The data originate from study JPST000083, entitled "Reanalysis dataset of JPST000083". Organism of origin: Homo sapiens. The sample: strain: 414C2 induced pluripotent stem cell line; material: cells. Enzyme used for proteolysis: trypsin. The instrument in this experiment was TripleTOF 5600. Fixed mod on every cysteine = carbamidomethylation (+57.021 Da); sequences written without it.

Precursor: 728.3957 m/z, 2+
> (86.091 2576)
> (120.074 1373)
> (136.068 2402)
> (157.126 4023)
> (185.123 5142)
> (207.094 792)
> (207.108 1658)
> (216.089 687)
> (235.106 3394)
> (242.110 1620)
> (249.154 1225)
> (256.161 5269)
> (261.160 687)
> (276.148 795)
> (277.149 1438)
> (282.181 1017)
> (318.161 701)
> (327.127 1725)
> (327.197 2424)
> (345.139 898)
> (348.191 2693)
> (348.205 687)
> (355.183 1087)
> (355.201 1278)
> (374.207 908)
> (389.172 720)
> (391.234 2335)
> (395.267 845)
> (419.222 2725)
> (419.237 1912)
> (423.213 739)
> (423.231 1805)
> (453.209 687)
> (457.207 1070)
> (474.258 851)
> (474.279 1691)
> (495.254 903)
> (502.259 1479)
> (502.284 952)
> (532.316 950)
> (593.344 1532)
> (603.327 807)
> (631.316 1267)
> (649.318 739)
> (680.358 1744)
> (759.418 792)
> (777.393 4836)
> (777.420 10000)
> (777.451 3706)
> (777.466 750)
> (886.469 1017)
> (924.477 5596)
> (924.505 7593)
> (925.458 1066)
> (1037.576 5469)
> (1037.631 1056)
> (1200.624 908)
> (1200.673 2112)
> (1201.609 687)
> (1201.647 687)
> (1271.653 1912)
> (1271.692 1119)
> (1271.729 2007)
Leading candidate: AIAYLFPSGLFEK
Estimated confidence: very high, 99%
Theoretical neutral mass: 1454.7810 Da
Mass error: -2.8 ppm
Bonds covered: 7 of 12
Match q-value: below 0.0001
Source protein: Small ribosomal subunit protein uS9m (MRPS9, P82933)
Location: 107-119
Protein's organism: Homo sapiens
Assigned peaks: 423.231 [y3], 680.358 [y6], 777.420 [y7], 924.477 [y8], 1037.576 [y9], 1200.624 [y10], 1271.653 [y11], 256.161 [b3], 419.222 [b4], 532.316 [b5], 759.418 [y7-18], 391.234 [a4], 242.110 [int PSG], 348.191 [int IAY], 495.254 [int AYLF]